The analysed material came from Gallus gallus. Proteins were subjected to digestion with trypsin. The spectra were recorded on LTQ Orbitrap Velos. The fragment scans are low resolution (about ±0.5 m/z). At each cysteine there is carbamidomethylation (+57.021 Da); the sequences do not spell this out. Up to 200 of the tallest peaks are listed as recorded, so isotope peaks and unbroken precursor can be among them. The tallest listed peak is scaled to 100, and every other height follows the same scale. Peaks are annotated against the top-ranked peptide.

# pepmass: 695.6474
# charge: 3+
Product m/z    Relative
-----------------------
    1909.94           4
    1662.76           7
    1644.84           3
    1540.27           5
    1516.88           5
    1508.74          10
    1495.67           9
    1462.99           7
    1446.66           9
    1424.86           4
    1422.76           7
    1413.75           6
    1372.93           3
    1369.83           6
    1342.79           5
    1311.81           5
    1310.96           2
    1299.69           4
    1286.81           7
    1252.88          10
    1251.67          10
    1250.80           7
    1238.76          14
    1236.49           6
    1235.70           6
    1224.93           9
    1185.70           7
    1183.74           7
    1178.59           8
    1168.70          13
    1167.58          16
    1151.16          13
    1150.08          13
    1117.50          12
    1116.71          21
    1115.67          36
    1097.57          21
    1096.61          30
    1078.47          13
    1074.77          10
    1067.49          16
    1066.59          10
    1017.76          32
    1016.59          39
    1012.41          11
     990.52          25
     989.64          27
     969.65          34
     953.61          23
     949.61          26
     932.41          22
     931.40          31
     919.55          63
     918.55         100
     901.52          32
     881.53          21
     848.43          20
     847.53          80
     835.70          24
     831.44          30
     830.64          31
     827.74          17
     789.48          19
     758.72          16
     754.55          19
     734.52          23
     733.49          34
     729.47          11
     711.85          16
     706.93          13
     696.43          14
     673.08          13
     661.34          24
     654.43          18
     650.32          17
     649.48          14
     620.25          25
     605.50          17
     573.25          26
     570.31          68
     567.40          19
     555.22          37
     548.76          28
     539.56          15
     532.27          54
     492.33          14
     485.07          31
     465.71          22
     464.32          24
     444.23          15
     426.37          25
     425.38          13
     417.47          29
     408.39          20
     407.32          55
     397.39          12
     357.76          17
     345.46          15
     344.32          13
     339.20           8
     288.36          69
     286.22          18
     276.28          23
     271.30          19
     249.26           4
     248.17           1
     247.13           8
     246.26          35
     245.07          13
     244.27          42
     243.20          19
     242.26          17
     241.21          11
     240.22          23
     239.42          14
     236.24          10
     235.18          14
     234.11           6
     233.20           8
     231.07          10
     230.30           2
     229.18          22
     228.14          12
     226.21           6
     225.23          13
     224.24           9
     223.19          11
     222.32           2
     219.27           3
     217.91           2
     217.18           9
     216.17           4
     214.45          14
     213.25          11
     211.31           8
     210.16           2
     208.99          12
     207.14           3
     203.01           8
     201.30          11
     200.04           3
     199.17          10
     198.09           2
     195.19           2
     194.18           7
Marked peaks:
y2 +EK	276.28
y3 +M	407.32
y4 +Y	570.31
y5 +Y	733.49
y6 +N	847.53
y7 +A	918.55
y8 +A	989.64
y10 +NF	1250.80
y11 +Y	1413.75
b2 +TD	217.18
b5 +GAV	444.23
b6 +E	573.25
b9 +VYN	949.61
b10 +F	1096.61
b11 +A	1167.58
b12 +A	1238.76
b12++	620.25
b14++ +NY	758.72
y7-NH3	901.52
b2-H2O	199.17
b5-H2O	426.37
b7-H2O	654.43
a3	246.26
y3 isotope	408.39
y6 isotope	848.43
y7 isotope	919.55
b10 isotope	1097.57
b11 isotope	1168.70
Best match: TDGAVEVYNFAANYYMEK, probability 99%
Mods: none
Formula: C94H133N21O31S
Calculated monoisotopic mass: 2083.9197 Da
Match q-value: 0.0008
Source protein: UTP4 small subunit processome component (UTP4, A0A8V0XWI9)
Protein positions: 36-53
Neutral mass: 2083.920 Da